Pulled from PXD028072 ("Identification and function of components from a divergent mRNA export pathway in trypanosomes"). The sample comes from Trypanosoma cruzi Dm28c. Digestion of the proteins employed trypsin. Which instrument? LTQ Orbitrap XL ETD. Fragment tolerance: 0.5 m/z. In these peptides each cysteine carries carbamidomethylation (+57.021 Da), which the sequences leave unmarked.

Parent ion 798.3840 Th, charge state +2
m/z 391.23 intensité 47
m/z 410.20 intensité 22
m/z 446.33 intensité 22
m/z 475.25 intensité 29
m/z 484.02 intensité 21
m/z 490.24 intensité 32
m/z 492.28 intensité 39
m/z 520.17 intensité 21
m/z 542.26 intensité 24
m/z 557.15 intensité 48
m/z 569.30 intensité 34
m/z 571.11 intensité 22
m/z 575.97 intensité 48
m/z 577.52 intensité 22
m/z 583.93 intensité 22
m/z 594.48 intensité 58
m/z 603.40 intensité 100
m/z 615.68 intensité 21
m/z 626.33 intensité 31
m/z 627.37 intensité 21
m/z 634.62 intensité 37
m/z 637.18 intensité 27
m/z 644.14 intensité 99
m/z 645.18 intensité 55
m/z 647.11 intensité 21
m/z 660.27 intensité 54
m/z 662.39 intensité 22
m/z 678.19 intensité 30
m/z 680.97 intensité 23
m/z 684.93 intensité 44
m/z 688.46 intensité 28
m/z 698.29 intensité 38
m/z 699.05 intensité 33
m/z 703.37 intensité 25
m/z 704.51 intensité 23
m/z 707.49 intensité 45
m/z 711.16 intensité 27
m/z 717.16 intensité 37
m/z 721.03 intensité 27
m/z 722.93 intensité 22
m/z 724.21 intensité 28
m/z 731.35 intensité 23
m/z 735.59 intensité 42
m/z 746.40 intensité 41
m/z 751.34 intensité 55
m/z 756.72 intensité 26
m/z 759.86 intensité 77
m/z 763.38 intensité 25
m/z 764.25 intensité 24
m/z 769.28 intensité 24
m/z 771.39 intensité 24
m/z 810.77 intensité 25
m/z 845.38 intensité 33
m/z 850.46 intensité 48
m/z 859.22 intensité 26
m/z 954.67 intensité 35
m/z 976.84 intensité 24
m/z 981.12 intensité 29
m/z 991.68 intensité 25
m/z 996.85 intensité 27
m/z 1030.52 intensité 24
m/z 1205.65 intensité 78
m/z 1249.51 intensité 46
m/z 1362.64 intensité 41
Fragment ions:
391.23: b3
446.33: y4
490.24: y9^2+
603.40: y11^2+
660.27: y12^2+
746.40: b6
751.34: y7
845.38: b7
850.46: y8
1205.65: y11
1249.51: b11
1362.64: b12
Candidates, best first: {"[Formyl]-TFNPEEVSSMVLSK": "75%", "T[Formyl]FNPEEVSSMVLSK": "10%"}